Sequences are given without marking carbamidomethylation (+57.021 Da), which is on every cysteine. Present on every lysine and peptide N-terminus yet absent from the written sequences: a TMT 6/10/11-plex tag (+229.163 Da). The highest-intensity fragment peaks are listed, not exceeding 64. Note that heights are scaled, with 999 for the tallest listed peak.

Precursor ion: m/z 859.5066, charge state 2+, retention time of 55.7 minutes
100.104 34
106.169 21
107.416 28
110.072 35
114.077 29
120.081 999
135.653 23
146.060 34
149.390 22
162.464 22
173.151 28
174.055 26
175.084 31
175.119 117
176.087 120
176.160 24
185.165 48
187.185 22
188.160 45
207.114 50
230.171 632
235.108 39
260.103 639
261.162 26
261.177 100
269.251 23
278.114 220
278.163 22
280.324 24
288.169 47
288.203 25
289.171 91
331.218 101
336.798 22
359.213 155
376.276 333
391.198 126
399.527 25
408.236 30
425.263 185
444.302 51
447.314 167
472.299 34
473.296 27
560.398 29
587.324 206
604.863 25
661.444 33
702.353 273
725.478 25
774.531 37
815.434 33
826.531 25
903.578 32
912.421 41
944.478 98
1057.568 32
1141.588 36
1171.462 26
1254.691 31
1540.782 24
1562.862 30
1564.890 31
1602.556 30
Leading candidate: none found

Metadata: The sample was prepared from Mus musculus. The sample: strain: C57BL/6 background; material: tibialis anterior muscle; health: mixed: healthy and Duchenne muscular dystrophy models; time: 80 weeks of age; multiplexed genotypes: wild type, mdx, mdx52 (3 mice each); fraction: IEF fraction 69. enzyme=trypsin. The instrument was Q Exactive, and the fragmentation method was HCD.